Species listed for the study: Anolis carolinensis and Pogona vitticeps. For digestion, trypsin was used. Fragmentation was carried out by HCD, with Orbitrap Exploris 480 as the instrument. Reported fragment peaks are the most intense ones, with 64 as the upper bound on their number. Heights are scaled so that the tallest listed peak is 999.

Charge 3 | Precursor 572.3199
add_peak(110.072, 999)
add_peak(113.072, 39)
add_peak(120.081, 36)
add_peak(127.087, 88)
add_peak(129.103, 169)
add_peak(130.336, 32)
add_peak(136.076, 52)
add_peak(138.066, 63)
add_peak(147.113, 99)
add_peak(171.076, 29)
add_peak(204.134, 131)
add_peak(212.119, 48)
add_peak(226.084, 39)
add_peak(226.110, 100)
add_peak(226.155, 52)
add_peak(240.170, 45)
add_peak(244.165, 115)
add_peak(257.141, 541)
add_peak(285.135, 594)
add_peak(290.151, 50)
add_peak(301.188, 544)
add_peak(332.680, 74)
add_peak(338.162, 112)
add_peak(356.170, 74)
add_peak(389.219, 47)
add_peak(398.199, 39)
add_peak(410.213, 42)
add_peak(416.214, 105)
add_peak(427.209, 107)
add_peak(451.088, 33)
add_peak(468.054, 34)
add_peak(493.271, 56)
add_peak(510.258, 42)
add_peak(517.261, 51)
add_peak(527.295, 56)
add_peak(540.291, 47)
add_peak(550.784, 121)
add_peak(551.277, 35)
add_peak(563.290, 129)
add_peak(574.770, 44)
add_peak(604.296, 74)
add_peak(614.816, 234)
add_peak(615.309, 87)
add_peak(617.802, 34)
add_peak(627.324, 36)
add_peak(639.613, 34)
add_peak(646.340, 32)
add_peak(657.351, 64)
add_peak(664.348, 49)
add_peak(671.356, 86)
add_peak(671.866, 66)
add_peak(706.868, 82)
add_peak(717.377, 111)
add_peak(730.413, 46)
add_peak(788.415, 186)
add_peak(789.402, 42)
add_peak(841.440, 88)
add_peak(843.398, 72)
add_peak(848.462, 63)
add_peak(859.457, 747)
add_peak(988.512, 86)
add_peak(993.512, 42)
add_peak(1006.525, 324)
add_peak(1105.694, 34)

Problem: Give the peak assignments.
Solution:
147.11  y1
204.13  y2
244.17  y5^2
730.41  y7
527.30  b4
664.35  b5
332.68  b5^2
389.22  b6^2
493.27  b8^2
550.78  b9^2
614.82  b10^2
671.36  b11^2
706.87  b12^2
129.10  y1-H2O
646.34  b5-H2O
110.07  H immonium

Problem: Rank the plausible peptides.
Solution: REQIHLAHDQIAVGK
Conf.: 0.99

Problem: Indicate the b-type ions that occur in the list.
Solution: b4, b5, b6, b8, b9, b10, b11 and b12.

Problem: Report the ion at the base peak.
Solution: m/z 110.072 is H immonium: the immonium ion of histidine.